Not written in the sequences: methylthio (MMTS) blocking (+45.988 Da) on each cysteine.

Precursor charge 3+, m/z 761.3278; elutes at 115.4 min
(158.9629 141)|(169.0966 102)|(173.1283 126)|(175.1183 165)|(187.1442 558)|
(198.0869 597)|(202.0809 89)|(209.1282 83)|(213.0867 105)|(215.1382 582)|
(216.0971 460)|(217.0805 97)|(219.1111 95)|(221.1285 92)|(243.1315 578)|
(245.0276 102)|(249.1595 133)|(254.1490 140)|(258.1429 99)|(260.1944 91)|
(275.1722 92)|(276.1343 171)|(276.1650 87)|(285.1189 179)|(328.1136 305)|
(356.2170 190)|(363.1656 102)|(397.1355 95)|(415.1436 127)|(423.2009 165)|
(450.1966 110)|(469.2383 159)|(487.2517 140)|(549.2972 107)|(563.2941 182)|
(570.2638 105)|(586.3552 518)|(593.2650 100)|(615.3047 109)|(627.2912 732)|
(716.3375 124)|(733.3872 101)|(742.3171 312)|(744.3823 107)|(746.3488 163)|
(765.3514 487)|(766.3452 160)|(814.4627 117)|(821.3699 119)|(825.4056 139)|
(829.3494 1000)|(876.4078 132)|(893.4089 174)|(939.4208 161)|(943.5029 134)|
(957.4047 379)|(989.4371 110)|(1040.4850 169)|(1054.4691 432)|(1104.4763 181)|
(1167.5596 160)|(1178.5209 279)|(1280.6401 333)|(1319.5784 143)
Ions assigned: 175.1183 = y1 | 198.0869 = b3-H2O | 216.0971 = b3 | 276.1650 = y2 | 328.1136 = internal-PDD | 363.1656 = b4 | 415.1436 = internal-SPDD | 423.2009 = y3 | 450.1966 = b5 | 563.2941 = y5-CH4SO | 570.2638 = y4 | 627.2912 = y5 | 742.3171 = y6 | 765.3514 = y7-CH4SO | 829.3494 = y7 | 893.4089 = y8-CH4SO | 957.4047 = y8 | 1104.4763 = y9
Best match: GSAFSPDDSVSQFQSDGFM[Oxidation]TR (very strong, 99%)
Formula: C96H140N26O37S; Theoretical neutral mass: 2280.9593 Da; Matched intensity: 41%; Cleavages seen: 12 of 20; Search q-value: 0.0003; Precursor neutral mass: 2280.962 Da; Stretches of unproven order: G1-A3, P6-Q12

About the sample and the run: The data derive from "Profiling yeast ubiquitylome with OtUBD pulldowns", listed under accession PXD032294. Sample source (organism): Saccharomyces cerevisiae. Proteins were cut into peptides with trypsin. MS/MS acquired on Q Exactive.